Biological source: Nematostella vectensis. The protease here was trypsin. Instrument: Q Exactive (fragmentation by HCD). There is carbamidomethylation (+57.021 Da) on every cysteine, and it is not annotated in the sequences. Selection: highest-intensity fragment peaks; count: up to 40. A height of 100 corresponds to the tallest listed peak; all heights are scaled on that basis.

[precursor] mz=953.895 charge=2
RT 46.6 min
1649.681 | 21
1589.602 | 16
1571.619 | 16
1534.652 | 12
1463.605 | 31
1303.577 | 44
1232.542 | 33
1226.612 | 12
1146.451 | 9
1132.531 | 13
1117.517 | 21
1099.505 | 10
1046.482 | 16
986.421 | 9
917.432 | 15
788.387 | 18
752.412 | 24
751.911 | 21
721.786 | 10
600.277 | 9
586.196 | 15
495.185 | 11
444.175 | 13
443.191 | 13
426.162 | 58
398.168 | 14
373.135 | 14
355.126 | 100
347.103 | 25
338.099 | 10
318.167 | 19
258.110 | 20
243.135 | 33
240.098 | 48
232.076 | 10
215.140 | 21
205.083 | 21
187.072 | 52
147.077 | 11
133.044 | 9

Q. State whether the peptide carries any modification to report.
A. Nope.

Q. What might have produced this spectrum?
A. {"EQDACADAEERNAELEG": "99%"}

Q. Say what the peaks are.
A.
mz,ion
205.083,y2 +EG
318.167,y3 +L
788.387,y7
917.432,y8 +E
1046.482,y9 +E
1117.517,y10 +A
1232.542,y11 +D
1303.577,y12 +A
1463.605,y13 +C
1534.652,y14 +A
1649.681,y15 +D
258.110,b2 +EQ
373.135,b3 +D
444.175,b4 +A
1589.602,b14
187.072,y2-H2O
1099.505,y10-H2O
240.098,b2-H2O
355.126,b3-H2O
426.162,b4-H2O
586.196,b5-H2O
721.786,b13-H2O^2
1571.619,b14-H2O
215.140,int EL-CO
232.076,int AC
243.135,int EL
347.103,int DAC
133.044,C(cam) immonium

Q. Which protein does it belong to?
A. Myosin motor domain-containing protein (NEMVEDRAFT_v1g60683, A7RUF8), residues 176 to 192.